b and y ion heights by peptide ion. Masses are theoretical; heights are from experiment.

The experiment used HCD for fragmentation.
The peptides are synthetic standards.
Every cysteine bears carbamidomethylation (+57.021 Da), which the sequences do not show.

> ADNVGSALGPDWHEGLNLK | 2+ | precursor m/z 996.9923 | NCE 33
147.113 23 y1
187.071 18 b2
260.197 7 y2
301.114 50 b3
374.240 8 y3
487.324 7 y4
544.345 22 y5
604.807 9 y10^2+
615.273 8 b7
633.317 17 y11^2+
673.388 23 y6
689.859 11 y12^2+
725.378 11 y13^2+
768.894 10 y14^2+
797.405 9 y15^2+
810.447 42 y7
996.526 69 y8
1111.553 15 y9
1208.606 42 y10
1265.627 100 y11
1378.711 50 y12
1449.749 18 y13
1536.781 11 y14
1593.802 40 y15

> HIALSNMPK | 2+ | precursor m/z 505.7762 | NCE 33
147.113 52 y1
244.166 81 y2
251.150 69 b2
322.187 11 b3
375.206 13 y3
435.271 10 b4
489.249 8 y4
522.303 5 b5
576.281 12 y5
636.346 20 b6
689.365 13 y6
760.402 100 y7
767.387 17 b7
873.486 30 y8

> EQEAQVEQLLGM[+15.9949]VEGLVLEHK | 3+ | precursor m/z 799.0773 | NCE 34
147.113 46 y1
207.111 16 y3^2+
258.108 87 b2
284.172 60 y2
387.151 23 b3
413.214 34 y3
526.298 84 y4
625.367 60 y5
685.315 33 b6
795.472 63 y7
924.515 65 y8
1023.583 100 y9
1170.619 28 y10
1227.640 99 y11
1340.724 61 y12

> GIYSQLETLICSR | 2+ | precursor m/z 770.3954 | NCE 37
171.113 23 b2
175.119 21 y1
262.151 18 y2
334.176 18 b3
421.208 8 b4
422.182 57 y3
496.266 1 y8^2+
535.266 51 y4
549.267 3 b5
648.350 34 y5
662.351 2 b6
749.397 80 y6
878.440 100 y7
991.524 83 y8
1119.583 23 y9
1206.615 47 y10
1369.678 12 y11

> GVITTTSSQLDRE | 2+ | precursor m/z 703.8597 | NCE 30
148.060 5 y1
157.097 18 b2
270.181 33 b3
304.162 22 y2
371.229 27 b4
419.188 18 y3
468.225 3 y8^2+
472.277 3 b5
518.749 3 y9^2+
532.273 16 y4
569.273 5 y10^2+
625.815 4 y11^2+
630.333 2 b12^2+
660.331 14 y5
747.363 36 y6
834.395 63 y7
935.443 83 y8
1036.491 82 y9
1137.538 100 y10
1250.622 13 y11

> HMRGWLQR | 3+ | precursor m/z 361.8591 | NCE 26
175.119 11 y1
213.108 3 b3^2+
241.618 2 b4^2+
303.178 11 y2
334.658 4 b5^2+
391.200 5 b6^2+
408.235 9 y6^2+
416.262 14 y3
455.229 3 b7^2+
473.756 100 y7^2+
602.341 3 y4
659.362 7 y5
668.309 3 b5
781.393 2 b6

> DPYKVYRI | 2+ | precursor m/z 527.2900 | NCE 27
213.087 6 b2
288.203 1 y2
339.719 3 y5^2+
376.150 4 b3
421.250 10 y6^2+
451.266 8 y3
461.743 5 b7^2+
469.777 100 y7^2+
504.245 2 b4
550.335 22 y4
603.314 2 b5
678.430 22 y5
841.493 11 y6